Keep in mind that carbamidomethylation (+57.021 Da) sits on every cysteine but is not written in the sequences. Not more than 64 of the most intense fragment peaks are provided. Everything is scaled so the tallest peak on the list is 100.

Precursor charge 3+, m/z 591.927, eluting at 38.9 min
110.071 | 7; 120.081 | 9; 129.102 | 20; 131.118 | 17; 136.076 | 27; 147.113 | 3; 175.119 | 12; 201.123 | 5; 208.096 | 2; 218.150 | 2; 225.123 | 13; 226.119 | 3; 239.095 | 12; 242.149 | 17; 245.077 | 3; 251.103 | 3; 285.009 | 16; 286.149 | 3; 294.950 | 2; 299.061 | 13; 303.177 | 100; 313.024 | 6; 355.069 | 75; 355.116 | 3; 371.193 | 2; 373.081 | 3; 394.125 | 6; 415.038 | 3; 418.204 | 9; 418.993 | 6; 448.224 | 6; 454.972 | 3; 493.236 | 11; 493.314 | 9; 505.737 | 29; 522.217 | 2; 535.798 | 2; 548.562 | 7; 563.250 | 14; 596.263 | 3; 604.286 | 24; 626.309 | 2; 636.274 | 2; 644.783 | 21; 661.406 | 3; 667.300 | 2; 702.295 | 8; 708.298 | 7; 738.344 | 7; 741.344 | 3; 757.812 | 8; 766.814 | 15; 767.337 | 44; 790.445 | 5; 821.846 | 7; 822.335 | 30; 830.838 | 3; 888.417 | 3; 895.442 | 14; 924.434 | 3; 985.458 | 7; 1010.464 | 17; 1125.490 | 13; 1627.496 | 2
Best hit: IQEDYN[Deamidated]DKYWDQR
Estimated confidence: 99%
Other possibilities: none
Modified residues: deamidation on N6
Chemical formula: C78H108N20O28
Theoretical neutral mass: 1772.7642 Da
Intensity explained: 55%
Backbone bonds with an ion: 11 of 12
Protein's organism: Homo sapiens
Fragment annotation:
| m/z | ion |
|---|---|
| 136.08 | immonium Y |
| 175.12 | y1 |
| 225.12 | b2-NH3 |
| 242.15 | b2 |
| 245.08 | int(ED) |
| 286.15 | y2-NH3 |
| 303.18 | y2 |
| 371.19 | b3 |
| 394.13 | int(DYN[Deamidated]) |
| 418.20 | y3 |
| 448.22 | y6++ |
| 505.74 | y7++ |
| 522.22 | int(YN[Deamidated]DK) |
| 563.25 | y8++ |
| 604.29 | y4 |
| 636.27 | y9-NH3++ |
| 644.78 | y9++ |
| 702.30 | y10++ |
| 757.81 | y11-H2O++ |
| 766.81 | y11++ |
| 821.85 | y12-H2O++ |
| 822.34 | y12-NH3++ |
| 830.84 | y12++ |
| 895.44 | y6 |
| 1010.46 | y7 |
| 1125.49 | y8 |

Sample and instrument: This sample is of Homo sapiens origin. Protease used: trypsin. The method of fragmentation was HCD.